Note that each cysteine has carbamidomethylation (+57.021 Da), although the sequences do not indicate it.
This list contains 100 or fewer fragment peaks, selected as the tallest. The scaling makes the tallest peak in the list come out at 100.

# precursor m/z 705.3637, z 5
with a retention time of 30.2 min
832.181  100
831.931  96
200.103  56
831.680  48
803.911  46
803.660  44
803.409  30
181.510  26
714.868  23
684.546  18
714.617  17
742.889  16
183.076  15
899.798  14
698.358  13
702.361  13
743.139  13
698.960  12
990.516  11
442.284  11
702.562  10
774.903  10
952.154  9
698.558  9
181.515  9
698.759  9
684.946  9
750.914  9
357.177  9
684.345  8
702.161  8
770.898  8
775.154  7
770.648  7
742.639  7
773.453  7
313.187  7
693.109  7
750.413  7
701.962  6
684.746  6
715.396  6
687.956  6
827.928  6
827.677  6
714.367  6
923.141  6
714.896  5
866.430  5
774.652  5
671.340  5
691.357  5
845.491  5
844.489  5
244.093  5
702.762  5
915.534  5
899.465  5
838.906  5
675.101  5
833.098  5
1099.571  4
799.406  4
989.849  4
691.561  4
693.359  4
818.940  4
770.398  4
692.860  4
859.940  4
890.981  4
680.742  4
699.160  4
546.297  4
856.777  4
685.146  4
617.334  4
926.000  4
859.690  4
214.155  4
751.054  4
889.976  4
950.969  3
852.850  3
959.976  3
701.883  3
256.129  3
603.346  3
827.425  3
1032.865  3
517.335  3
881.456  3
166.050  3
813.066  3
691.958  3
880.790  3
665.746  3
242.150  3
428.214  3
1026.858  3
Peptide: AQLDQLSAGAAGDKEAFAAAHAAAAAEQERLTGALK
Posterior probability: 90%
Chemical formula: C150H244N46O52
Theoretical neutral mass: 3521.7863 Da
Error: -1.2 ppm
Explained intensity: 22%
Organism: Chlamydomonas reinhardtii
Assigned peaks: {"714.896": "y14^2", "750.413": "y15^2", "818.940": "y16^2", "546.297": "y16^3", "889.976": "y18^2", "617.334": "y19^3", "833.098": "y25^3", "856.777": "y26^3", "899.465": "y28^3", "923.141": "y29^3", "952.154": "y30^3", "989.849": "y31^3", "200.103": "b2", "313.187": "b3", "428.214": "b4", "827.425": "b8", "990.516": "y20-17^2", "183.076": "b2-17", "866.430": "b9-18", "701.962": "precursor-17^5", "881.456": "precursor^4", "702.161": "precursor-17^5 M+1", "702.361": "precursor-17^5 M+2", "702.562": "precursor-17^5 M+3", "715.396": "y14^2 M+1", "750.914": "y15^2 M+1", "899.798": "y28^3 M+1"}

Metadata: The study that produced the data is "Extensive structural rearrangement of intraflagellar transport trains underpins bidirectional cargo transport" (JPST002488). Sample organism: Chlamydomonas reinhardtii. The study determines the structure of retrograde intraflagellar transport trains in Chlamydomonas cilia using cryo-electron tomography and in situ cross-linking mass spectrometry. Cilia from a temperature-sensitive dynein-2 mutant, shifted to the restrictive temperature to enrich retrograde trains, were cross-linked with DSSO during deciliation. Size-exclusion fractions of the digest were analysed by LC-MS in two independent preparations. Recorded for this sample: strain: CC-4422 (dhc1b-3, mt+); genotype: dhc1b-3 temperature-sensitive dynein-2 heavy chain mutant; material: cilia; treatment: 34 °C for 10 hours, in situ DSSO cross-linking; medium: Tris-acetate-phosphate (TAP); extract: DSSO cross-linked peptides, size exclusion chromatography fraction; fraction: SEC A4. Enzymatic digestion was performed using trypsin. Instrument for these spectra: Orbitrap Eclipse.